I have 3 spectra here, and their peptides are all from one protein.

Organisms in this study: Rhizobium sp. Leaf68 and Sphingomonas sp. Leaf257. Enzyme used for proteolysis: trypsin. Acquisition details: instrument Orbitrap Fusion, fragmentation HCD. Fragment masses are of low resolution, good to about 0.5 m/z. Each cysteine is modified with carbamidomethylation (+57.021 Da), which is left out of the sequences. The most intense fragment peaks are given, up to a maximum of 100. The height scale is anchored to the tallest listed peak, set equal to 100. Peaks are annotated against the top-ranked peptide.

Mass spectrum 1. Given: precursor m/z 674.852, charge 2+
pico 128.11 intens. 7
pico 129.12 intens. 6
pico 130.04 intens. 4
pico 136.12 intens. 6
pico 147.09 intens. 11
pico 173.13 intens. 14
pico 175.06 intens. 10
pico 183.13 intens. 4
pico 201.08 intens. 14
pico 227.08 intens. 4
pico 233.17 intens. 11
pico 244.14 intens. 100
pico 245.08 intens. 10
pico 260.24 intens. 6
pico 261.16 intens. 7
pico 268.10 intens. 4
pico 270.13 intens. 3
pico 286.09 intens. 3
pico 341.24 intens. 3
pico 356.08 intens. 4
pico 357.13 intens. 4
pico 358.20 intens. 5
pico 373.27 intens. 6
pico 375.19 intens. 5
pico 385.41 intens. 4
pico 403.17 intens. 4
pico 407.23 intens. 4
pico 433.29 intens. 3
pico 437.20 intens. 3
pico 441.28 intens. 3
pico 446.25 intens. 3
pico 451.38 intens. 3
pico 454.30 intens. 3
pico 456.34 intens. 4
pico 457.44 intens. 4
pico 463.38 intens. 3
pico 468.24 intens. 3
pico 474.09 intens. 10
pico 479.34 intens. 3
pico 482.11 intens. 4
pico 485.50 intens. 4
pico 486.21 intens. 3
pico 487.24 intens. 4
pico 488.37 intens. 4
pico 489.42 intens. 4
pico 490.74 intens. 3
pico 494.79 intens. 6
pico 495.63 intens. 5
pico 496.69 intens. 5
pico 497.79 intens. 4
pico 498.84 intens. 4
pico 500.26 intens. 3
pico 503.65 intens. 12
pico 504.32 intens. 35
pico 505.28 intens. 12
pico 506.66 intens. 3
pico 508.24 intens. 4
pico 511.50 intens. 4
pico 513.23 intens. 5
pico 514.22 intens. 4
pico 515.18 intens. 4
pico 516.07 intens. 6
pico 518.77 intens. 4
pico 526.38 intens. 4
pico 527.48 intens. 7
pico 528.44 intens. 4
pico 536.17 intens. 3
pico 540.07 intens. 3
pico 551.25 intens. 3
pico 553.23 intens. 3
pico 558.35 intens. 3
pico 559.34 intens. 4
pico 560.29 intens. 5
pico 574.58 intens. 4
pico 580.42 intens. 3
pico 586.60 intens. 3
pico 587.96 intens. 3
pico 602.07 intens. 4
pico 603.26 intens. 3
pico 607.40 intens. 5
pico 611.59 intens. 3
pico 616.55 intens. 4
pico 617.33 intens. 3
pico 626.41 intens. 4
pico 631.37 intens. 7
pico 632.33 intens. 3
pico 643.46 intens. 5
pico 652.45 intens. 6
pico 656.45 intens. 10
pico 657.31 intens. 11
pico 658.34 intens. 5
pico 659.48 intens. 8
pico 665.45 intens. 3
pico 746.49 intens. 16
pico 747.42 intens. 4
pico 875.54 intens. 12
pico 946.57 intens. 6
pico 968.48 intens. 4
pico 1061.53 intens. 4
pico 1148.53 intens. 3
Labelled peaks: y1 at 147.09; a2 at 173.13; b2-H2O at 183.13; b2 at 201.08; b3-H2O at 270.13; y3 at 373.27; a4 at 375.19; b4 at 403.17; a5 at 446.25; y9++ or b5 at 474.09; y6 at 659.48; y7 at 746.49; y8 at 875.54; y9 at 946.57; y11 at 1148.53
Shortlist:
#1 VTSDAESGQTIIK (confidence 0.99)

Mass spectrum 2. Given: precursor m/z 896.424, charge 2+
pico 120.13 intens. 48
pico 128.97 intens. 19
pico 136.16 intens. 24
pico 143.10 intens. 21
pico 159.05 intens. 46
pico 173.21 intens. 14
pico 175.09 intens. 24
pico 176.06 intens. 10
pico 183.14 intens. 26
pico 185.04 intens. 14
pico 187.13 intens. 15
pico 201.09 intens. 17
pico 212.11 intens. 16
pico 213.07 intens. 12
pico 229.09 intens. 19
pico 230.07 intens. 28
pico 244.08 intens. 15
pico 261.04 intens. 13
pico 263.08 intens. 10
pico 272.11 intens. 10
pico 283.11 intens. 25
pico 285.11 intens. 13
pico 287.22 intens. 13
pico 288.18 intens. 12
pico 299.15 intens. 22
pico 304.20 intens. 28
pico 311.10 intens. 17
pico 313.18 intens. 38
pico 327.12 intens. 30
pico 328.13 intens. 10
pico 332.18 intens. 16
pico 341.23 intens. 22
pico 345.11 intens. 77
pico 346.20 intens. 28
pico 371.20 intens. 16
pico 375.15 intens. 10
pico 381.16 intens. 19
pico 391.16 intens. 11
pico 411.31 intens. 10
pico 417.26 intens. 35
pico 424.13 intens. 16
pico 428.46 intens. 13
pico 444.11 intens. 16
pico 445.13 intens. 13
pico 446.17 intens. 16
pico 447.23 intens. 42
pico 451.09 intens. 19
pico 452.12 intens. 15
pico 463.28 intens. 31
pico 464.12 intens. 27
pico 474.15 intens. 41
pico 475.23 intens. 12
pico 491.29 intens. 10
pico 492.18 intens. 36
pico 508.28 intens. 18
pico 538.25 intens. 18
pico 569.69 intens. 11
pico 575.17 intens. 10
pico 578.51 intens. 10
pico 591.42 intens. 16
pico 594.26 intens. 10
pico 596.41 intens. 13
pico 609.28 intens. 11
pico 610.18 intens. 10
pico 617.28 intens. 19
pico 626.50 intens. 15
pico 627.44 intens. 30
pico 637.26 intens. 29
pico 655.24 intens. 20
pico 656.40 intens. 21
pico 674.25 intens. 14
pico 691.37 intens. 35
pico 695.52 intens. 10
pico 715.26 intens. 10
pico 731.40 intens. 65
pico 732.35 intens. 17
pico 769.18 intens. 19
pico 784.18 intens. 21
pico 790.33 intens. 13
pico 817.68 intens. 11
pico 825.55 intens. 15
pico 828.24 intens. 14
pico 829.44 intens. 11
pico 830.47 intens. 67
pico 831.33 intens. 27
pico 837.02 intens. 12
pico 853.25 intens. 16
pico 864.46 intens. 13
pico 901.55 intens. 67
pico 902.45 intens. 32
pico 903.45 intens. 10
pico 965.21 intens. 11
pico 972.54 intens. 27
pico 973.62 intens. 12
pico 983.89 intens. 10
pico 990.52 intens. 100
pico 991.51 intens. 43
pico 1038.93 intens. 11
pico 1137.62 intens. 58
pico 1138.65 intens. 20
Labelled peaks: imm F at 120.13; imm Y at 136.16; b2 at 159.05; y1 at 175.09; b3-H2O at 212.11; b3 at 230.07; y2 at 304.20; b4-H2O at 327.12; b4 at 345.11; y3 at 417.26; b5-H2O at 474.15; b5-H2O 13C at 475.23; b5 at 492.18; y5 at 617.28; b6-H2O at 637.26; b6 at 655.24; y6 at 731.40; y6 13C at 732.35; y7 at 830.47; y7 13C at 831.33; y8 at 990.52; y8 13C at 991.51; y9 at 1137.62; y9 13C at 1138.65
Shortlist:
#1 TGADFYFCVNSIIER (confidence 0.99)

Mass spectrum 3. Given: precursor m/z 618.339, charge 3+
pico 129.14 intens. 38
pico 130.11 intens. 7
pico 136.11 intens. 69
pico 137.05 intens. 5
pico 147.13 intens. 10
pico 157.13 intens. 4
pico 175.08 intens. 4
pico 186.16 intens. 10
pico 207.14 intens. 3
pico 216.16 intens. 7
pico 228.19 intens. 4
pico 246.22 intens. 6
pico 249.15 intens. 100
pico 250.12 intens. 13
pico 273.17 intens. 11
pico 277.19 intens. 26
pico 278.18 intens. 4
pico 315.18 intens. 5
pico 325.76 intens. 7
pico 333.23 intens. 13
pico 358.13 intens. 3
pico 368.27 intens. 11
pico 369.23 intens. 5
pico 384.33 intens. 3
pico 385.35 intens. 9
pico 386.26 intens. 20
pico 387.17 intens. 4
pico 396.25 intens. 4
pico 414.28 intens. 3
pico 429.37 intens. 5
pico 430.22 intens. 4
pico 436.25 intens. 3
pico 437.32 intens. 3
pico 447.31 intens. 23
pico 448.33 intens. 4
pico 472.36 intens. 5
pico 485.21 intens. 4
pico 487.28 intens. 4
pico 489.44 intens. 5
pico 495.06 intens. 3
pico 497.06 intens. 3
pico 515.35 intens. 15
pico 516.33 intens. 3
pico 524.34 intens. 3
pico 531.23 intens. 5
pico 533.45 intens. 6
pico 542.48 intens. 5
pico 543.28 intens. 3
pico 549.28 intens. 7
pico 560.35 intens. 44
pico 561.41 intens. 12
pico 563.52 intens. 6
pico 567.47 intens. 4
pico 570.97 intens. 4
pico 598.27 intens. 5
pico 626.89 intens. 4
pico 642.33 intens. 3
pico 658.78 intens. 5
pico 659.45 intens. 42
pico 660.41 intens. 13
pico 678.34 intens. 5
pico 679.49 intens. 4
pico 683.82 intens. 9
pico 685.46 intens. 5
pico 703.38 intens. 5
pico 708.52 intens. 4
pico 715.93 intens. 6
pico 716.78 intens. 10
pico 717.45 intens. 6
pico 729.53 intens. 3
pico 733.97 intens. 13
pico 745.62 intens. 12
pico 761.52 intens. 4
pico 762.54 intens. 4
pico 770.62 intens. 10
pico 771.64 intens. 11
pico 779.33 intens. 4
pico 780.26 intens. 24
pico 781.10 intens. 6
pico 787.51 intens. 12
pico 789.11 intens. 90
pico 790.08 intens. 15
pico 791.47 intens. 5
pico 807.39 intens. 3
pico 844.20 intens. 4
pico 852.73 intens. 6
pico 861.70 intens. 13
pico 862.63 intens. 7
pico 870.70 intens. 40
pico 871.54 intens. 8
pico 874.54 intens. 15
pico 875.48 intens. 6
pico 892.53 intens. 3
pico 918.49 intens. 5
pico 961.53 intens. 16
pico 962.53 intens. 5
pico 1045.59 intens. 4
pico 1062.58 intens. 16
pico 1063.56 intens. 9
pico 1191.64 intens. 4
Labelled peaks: y1-H2O at 129.14; imm Y at 136.11; y1 at 147.13; y2-H2O at 228.19; y2 at 246.22; a2 at 249.15; b2 at 277.19; y3 at 333.23; y4 at 447.31; y4 13C at 448.33; b5 at 549.28; y5 at 560.35; y5 13C at 561.41; y6 at 659.45; y6 13C at 660.41; y13++ at 716.78; y14++ at 745.62; y7 at 787.51; y15++ at 789.11; b7 at 791.47; y16-H2O++ at 861.70; y16++ at 870.70; y8 at 874.54; b8 at 892.53; y9 at 961.53; y10 at 1062.58; y10 13C at 1063.56; y11 at 1191.64
Shortlist:
#1 IYSGKLETSSQVLNSVK (confidence 0.99)

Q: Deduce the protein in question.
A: Elongation factor G (fusA, A0A147J999, Sphingomonas sanguinis).

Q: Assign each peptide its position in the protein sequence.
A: TGADFYFCVNSIIER (140-154), IYSGKLETSSQVLNSVK (330-346), VTSDAESGQTIIK (439-451).

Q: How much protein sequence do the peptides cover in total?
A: covered=45; length=691 residues; coverage=7%